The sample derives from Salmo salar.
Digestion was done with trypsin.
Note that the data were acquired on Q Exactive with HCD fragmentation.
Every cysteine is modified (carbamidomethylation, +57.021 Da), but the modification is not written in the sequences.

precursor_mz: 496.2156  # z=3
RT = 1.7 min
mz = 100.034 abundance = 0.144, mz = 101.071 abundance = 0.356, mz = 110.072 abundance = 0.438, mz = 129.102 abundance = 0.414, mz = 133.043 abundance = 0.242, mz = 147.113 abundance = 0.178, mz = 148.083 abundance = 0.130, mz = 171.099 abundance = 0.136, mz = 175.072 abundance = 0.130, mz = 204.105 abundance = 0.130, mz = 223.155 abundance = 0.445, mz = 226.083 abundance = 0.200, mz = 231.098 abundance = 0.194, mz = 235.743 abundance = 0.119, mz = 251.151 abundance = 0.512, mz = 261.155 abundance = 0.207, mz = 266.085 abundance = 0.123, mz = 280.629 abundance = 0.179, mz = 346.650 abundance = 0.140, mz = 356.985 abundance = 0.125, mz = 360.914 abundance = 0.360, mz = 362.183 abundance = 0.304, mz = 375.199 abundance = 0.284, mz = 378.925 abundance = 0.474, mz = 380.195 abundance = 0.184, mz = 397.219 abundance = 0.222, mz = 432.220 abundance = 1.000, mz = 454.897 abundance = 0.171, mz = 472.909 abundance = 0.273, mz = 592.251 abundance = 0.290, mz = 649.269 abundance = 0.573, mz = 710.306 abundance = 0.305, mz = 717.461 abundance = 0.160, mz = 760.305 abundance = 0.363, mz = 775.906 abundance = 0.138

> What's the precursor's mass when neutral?
(m/z − 1.00728) × 3 = 1485.625 Da.

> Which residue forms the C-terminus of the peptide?
Lysine (K)

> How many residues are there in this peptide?
It contains 15 residues.

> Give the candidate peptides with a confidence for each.
HIEQSDQGCGGGGGK, confident

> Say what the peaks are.
101.07  immonium Q
110.07  immonium H
129.10  y1-H2O
133.04  immonium C(cam)
147.11  y1
223.16  a2
251.15  b2
261.16  y3
346.65  b6-H2O^2+
362.18  b3-H2O
375.20  y5
380.20  b3
432.22  y6
592.25  y7
649.27  y8
710.31  b6
760.31  y9-NH3

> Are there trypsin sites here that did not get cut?
None.

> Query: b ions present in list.
b2, b3 and b6.